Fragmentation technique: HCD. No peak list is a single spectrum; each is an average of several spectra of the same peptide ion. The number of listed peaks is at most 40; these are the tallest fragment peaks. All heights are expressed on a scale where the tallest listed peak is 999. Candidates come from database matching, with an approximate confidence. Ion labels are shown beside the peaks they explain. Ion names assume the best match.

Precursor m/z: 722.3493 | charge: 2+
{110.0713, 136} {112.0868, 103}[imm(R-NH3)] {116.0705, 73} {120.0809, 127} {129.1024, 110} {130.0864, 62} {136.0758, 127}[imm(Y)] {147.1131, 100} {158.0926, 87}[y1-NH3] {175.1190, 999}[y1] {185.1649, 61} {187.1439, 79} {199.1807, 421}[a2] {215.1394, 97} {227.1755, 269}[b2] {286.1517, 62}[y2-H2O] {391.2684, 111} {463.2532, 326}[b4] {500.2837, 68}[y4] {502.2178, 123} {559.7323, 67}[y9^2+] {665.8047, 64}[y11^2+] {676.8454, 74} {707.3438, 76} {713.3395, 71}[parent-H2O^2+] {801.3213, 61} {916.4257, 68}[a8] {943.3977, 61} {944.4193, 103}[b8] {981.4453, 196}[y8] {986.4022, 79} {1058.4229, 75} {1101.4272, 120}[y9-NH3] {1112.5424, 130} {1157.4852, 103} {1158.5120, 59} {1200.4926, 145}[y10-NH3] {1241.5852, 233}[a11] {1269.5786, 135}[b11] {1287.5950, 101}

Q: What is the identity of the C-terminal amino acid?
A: R, that is, arginine.

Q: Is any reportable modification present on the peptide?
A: Yes, as follows: a sodium ion in place of a proton on D4 and carbamidomethylation on C6.

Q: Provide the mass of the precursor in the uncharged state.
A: That works out to 1442.684 Da: (m/z − 1.00728) × 2.

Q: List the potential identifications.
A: LLVDAC[Carbamidomethyl]YSPVER and a sodium ion in place of a proton (+21.982 Da), position not fixed by the fragments (confident)